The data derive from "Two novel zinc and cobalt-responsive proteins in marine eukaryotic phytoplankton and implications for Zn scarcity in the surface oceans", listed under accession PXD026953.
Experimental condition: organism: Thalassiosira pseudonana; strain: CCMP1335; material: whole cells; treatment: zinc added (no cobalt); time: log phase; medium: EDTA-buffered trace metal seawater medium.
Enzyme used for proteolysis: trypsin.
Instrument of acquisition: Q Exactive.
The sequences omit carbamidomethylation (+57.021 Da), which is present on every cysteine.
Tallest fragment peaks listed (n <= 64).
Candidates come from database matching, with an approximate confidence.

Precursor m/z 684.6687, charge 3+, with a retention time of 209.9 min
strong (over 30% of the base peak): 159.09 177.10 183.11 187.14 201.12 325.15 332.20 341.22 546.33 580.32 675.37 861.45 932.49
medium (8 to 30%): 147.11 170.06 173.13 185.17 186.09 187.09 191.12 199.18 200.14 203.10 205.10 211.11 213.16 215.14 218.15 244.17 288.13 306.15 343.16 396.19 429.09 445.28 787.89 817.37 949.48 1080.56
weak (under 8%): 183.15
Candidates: {"EVNADTITEFAWETLNAK": "99%"}
Share of listed intensity explained: 61%; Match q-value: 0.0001; Neutral mass: 2050.984 Da
Ion assignments:
147.11,y1
218.15,y2
332.20,y3
445.28,y4
546.33,y5
675.37,y6
861.45,y7
932.49,y8
343.16,b3
200.14,y2-H2O
211.11,b2-H2O
325.15,b3-H2O
396.19,b4-H2O
201.12,a2
186.09,int NA
187.14,int TI-CO
215.14,int TI
159.09,immonium W